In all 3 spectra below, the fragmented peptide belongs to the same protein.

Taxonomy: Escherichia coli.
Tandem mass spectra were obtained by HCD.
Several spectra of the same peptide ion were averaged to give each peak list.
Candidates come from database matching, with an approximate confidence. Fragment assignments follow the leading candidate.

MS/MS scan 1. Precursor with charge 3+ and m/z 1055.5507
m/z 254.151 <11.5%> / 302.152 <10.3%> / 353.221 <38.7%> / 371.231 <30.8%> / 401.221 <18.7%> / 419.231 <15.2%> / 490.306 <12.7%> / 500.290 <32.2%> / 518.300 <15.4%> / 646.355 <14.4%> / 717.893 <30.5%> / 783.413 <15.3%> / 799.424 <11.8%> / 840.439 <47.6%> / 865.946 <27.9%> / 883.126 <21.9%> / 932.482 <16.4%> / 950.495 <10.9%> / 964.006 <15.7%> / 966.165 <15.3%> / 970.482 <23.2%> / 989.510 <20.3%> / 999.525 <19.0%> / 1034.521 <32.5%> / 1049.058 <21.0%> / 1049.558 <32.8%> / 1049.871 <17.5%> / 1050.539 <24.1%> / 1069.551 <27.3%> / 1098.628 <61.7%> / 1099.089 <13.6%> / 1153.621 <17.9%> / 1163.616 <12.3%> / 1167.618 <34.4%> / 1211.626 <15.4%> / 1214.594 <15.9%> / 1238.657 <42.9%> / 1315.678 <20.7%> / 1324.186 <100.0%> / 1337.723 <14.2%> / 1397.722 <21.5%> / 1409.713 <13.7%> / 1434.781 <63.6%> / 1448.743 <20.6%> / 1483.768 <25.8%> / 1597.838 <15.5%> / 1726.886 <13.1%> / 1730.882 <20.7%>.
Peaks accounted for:
y6 646.355
y7 +H 783.413
y8 +G 840.439
y11 +VVE 1167.618
y12 +A 1238.657
y13 +V 1337.723
y14 +P 1434.781
y14 2+ 717.893
y15 +Y 1597.838
y15 2+ 799.424
y16 +E 1726.886
y21 2+ 1153.621
y24 2+ +PED 1324.186
y25 2+ +F 1397.722
y27 2+ +AT 1483.768
y27 3+ 989.510
b4 371.231
b5 +F 518.300
b15 1730.882
b15 2+ 865.946
b17 2+ +PV 964.006
b18 2+ +A 999.525
b19 2+ +V 1049.058
b26 2+ 1409.713
y10-H2O 1050.539
y24-NH3 2+ 1315.678
b4-H2O 353.221
b5-H2O 500.290
a5 490.306
parent-H2O 3+ 1049.558
int VATF 419.231
Top candidate: VVATFPEDSHKKVEYPVAVVEGHNNATVK, 0.99

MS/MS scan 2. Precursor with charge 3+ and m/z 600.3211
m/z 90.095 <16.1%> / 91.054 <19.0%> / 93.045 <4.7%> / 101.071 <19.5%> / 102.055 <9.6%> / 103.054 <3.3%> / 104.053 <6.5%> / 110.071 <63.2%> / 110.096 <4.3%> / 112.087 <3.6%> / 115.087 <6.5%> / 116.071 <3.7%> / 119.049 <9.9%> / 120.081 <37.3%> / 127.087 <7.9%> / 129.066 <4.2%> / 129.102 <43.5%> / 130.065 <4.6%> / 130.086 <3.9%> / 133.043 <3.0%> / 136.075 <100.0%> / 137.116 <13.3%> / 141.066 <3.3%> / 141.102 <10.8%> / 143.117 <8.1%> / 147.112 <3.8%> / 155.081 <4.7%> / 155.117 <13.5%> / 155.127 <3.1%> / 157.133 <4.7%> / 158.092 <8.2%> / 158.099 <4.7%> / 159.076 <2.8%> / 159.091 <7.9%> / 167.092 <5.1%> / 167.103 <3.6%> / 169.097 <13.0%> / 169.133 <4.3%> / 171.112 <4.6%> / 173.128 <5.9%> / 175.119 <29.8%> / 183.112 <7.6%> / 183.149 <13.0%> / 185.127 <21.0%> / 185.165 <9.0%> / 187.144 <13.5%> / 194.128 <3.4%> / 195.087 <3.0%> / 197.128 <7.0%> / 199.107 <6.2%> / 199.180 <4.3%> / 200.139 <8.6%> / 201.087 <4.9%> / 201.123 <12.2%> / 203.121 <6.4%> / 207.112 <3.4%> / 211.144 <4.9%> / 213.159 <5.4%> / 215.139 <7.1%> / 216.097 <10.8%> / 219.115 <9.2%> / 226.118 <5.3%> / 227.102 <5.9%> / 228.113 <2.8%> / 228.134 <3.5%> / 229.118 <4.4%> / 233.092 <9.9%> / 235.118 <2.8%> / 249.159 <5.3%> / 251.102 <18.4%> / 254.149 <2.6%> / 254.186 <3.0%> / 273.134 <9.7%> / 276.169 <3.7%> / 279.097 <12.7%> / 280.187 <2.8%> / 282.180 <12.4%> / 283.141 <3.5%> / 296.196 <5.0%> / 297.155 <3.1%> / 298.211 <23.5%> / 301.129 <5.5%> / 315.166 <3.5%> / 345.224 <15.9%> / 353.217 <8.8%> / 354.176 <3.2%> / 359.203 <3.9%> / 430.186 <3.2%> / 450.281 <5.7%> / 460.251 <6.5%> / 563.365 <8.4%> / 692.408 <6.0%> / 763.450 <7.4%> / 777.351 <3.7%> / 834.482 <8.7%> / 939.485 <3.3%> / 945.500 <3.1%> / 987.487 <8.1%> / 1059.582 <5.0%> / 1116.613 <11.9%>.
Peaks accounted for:
y1 +R 175.119
y3 +FK 450.281
y4 +I 563.365
y5 +E 692.408
y6 +A 763.450
y7 +A 834.482
y9 +PQ 1059.582
y10 +G 1116.613
b2 +YD 279.097
y1-NH3 158.092
a2 251.102
int GPQ 283.141
int PQA 297.155
int GPQA 354.176
Q immonium 101.071
E immonium 102.055
R-NH3 immonium 112.087
F immonium 120.081
Y immonium 136.075
Top candidate: YDYLKGPQAAEIFKR, 0.99

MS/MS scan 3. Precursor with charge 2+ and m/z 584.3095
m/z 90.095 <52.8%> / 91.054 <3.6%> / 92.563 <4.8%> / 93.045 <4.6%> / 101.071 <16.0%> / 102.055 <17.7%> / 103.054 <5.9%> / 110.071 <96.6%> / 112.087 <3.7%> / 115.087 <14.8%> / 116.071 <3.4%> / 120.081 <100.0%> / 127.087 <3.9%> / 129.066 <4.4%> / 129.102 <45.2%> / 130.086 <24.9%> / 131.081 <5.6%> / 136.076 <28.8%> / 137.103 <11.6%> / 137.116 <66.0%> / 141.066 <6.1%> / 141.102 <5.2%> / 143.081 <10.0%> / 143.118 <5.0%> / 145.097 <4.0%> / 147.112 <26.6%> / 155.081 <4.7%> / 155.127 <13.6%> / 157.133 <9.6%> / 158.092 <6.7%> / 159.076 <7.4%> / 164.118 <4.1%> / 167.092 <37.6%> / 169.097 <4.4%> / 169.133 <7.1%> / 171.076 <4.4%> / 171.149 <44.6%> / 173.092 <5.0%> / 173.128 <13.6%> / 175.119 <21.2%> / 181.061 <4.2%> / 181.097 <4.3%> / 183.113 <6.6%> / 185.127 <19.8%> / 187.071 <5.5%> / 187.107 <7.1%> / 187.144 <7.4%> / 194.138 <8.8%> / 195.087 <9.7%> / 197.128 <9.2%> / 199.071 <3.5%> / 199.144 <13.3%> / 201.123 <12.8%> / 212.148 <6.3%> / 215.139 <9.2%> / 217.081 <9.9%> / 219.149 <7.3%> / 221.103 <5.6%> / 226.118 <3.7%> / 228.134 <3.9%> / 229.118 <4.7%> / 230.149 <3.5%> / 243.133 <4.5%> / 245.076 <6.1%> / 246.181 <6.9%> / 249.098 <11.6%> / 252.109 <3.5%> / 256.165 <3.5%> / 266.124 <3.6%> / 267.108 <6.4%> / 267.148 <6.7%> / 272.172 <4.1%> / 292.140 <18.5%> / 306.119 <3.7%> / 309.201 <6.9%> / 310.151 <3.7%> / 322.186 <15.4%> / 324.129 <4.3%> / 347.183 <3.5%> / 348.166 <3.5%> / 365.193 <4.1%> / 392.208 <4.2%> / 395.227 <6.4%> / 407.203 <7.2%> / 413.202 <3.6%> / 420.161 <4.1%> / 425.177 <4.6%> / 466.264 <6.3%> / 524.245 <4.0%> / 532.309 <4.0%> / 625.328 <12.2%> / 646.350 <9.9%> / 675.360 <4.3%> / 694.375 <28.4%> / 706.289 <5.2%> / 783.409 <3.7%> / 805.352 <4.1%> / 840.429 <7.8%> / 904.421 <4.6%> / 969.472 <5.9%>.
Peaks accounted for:
y1 +K 147.112
y2 +V 246.181
y5 +NAT 532.309
y6 +N 646.350
y7 +H 783.409
y7 2+ 392.208
y8 +G 840.429
y9 +E 969.472
b2 +VV 199.144
y1-H2O 129.102
y1-NH3 130.086
b9-H2O 904.421
a2 171.149
int EGH-H2O 306.119
int EGH 324.129
E immonium 102.055
H immonium 110.071
Top candidate: VVEGHNNATVK, 0.99

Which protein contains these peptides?
Molybdate-binding protein ModA (modA, P37329).

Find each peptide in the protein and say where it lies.
VVATFPEDSHKKVEYPVAVVEGHNNATVK (206-234), VVEGHNNATVK (224-234), YDYLKGPQAAEIFKR (237-251).

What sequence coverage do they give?
In residues: 44 of 257, or 17%.